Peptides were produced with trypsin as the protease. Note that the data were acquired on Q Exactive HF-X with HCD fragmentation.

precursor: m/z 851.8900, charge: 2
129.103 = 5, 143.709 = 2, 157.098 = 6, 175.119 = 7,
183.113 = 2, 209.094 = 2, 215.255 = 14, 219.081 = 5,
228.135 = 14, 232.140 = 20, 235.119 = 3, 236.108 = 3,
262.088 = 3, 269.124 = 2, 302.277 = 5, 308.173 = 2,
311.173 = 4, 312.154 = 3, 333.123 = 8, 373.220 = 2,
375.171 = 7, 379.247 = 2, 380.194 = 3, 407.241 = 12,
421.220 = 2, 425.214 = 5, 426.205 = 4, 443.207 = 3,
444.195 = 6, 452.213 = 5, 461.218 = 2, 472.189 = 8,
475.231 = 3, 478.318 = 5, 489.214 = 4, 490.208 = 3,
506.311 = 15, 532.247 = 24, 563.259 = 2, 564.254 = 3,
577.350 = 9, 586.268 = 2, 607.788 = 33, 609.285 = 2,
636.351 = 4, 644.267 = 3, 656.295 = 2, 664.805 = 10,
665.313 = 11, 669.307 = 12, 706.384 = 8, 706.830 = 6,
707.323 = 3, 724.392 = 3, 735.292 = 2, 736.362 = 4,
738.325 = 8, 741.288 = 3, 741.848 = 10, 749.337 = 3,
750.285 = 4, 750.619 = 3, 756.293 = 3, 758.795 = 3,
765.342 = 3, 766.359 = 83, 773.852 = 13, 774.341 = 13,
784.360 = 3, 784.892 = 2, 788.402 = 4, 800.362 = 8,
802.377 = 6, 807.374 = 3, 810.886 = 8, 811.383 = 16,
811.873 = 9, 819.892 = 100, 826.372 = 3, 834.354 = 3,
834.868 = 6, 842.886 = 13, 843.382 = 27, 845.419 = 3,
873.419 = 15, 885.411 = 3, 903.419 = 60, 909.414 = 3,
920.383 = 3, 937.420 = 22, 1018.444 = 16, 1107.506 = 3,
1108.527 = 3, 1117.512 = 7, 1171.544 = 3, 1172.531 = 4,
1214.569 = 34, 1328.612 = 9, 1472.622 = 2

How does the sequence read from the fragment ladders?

The precursor sits at m/z 851.8900 with charge 2+, so the neutral mass is 1701.765 Da.

From a start of water plus a proton (19.018), the y ions read from the C-terminal end:
y1 175.119: +156.101 = R
y2 232.140: +57.021 = G
y? 475.231: +243.091 = a gap consistent with D + Q, or E + N, or G + W
y? 532.247: +57.016 = G
y? 669.307: +137.060 = H
y? 766.359: +97.052 = P
y? 903.419: +137.060 = H
y? 1018.444: +115.025 = D
y? 1117.512: +99.068 = V
y? 1214.569: +97.057 = P
y? 1328.612: +114.043 = N
Spacing between the final y ion and MH+: 374.16 = a gap, left open

b series | from N-terminus | start H+ (1.007):
b? 157.098: +156.091 = a gap consistent with R, or G + V
b? 228.135: +71.037 = A
b? 375.171: +147.036 = M(+15.99)
b? 489.214: +114.043 = N
b? 586.268: +97.054 = P
b? 800.362: +214.094 = a gap consistent with D + V
b? 937.420: +137.058 = H
b? 1171.544: +234.124 = a gap consistent with H + P

Partial sequence: <156.091>AM[+15.9949]NPVDHPHG<243.091>GR.

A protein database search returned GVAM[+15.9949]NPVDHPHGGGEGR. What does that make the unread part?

GV accounts for the 156.091 gap (calc. 156.090).
GGE accounts for the 243.091 gap (calc. 243.086).
Whole peptide: calculated 1701.764 Da, measured 1701.765.

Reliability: 99%
Peak assignments: 129.103 = a2+, 157.098 = b2+, 175.119 = y1+, 219.081 = int AM[+15.9949], 228.135 = b3+, 232.140 = y2+, 235.119 = int HP, 262.088 = int M[+15.9949]N, 311.173 = b4-CH4SO+, 312.154 = int PVD, 333.123 = int AM[+15.9949]N, 375.171 = b4+, 425.214 = b5-CH4SO+, 443.207 = y9-H2O++, 452.213 = y9++, 461.218 = a5+, 472.189 = b5-NH3+, 475.231 = y5+, 489.214 = b5+, 532.247 = y6+, 586.268 = b6+, 607.788 = y12++, 656.295 = y13-NH3++, 664.805 = y13++, 665.313 = y13++ iso1, 669.307 = y7+, 736.362 = b8-CH4SO+, 738.325 = y14++, 741.848 = y15-CH4SO++, 749.337 = y8-NH3+, 765.342 = y15-NH3++, 766.359 = y8+, 773.852 = y15++, 800.362 = b8+, 819.892 = parent-CH4SO++, 842.886 = parent-H2O++, 843.382 = parent-NH3++, 873.419 = b9-CH4SO+, 885.411 = y9-H2O+, 903.419 = y9+, 920.383 = b9-NH3+, 937.420 = b9+, 1018.444 = y10+, 1117.512 = y11+, 1171.544 = b11+, 1214.569 = y12+, 1328.612 = y13+